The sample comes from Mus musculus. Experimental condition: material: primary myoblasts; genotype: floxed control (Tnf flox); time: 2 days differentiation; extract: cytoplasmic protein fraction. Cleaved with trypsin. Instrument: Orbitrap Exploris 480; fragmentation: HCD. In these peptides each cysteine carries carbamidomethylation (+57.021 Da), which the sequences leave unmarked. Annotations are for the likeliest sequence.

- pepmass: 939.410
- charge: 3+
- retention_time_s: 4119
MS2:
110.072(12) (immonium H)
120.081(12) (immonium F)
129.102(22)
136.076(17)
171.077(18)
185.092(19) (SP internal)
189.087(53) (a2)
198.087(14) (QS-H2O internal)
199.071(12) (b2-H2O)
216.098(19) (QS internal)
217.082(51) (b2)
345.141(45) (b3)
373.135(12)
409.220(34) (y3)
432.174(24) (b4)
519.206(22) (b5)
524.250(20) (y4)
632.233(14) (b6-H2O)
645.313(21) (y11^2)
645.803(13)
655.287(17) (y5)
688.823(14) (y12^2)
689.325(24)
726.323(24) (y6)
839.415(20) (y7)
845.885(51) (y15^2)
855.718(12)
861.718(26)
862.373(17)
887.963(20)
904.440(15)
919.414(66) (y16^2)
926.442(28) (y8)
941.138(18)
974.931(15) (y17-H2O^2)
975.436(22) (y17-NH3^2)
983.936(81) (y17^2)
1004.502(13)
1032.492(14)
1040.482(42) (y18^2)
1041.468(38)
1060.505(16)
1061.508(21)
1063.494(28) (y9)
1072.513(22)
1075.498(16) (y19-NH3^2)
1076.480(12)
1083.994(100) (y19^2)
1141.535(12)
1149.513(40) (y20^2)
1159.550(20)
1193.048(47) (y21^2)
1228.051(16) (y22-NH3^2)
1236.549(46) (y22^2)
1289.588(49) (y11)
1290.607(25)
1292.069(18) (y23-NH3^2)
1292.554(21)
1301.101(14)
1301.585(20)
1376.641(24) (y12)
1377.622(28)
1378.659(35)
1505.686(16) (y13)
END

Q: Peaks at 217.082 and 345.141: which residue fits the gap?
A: Gap 128.059: glutamine (Q), residue mass 128.059.

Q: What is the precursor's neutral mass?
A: 2815.208 Da, the result of (m/z minus 1.00728) times 3.

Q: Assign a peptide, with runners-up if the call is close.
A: SEQSSMSIEFGQESPEHSLAMDFSR (99%)

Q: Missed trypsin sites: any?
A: Count: 0.

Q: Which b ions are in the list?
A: b2, b3, b4 and b5.

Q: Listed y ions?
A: y3, y4, y5, y6, y7, y8, y9, y11, y12, y13, y15, y16, y17, y18, y19, y20, y21 and y22.

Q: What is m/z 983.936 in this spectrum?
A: m/z 983.936 is assigned as y17^2, that is, the last 17 residues (EFGQESPEHSLAMDFSR), charge 2+.